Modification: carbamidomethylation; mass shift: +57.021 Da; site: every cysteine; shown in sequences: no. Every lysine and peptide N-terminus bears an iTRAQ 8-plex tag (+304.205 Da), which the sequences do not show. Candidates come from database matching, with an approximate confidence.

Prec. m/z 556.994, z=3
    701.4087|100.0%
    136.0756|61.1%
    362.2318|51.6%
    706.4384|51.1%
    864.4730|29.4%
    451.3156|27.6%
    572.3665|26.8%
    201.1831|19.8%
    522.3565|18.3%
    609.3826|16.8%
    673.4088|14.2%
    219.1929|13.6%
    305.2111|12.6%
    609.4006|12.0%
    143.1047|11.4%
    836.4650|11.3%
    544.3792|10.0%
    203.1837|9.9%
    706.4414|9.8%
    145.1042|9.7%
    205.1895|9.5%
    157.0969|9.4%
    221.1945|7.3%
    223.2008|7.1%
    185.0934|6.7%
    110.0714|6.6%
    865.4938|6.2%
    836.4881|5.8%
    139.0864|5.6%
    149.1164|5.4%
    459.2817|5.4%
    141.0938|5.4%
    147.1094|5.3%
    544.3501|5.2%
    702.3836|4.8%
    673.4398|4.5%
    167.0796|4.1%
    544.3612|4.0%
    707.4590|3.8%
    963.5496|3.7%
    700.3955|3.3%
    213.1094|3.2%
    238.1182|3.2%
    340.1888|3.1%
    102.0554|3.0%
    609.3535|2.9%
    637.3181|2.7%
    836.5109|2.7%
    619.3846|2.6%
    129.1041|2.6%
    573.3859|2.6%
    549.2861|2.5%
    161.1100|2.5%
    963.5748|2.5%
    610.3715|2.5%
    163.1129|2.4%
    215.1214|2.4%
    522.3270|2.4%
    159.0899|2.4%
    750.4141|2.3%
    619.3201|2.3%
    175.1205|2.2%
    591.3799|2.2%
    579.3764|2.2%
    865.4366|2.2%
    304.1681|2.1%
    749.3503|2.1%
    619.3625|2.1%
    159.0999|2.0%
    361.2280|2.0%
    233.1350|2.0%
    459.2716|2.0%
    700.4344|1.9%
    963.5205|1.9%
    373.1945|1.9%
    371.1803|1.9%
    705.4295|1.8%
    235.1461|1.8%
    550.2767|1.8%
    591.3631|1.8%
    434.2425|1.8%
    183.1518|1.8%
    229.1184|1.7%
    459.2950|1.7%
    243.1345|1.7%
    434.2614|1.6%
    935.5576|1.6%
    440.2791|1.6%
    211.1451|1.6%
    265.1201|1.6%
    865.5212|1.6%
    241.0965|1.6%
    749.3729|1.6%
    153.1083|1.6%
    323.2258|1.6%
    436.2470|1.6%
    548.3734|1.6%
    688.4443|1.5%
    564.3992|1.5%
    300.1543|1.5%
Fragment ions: 102.06: imm E; 136.08: imm Y; 211.15: PL internal; 243.13: LE internal; 305.21: whole tag; 362.23: b1+; 451.32: y1+; 459.28: b2+; 522.36: y2+; 544.38: a3+; 572.37: b3+; 591.38: y3-H2O+; 609.38: y3+; 701.41: b4+; 706.44: y4+; 864.47: b5+; 963.55: b6+
Proposed sequence: GPLEYVPSAK
Certainty: 0.99
PTMs: only the fixed ones
Theoretical neutral mass: 1667.9708 Da
Bonds covered: 9 of 9
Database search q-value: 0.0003
Observed mass: 1667.960 Da
Order not fixed by the main ion series: none

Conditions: Organism of origin: Felis catus. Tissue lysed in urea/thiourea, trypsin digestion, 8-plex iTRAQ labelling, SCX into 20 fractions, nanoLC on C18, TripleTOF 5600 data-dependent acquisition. The sample: time: 7 days post-infection. Enzymatic digestion was performed using trypsin. What were the spectra measured on? TripleTOF 5600.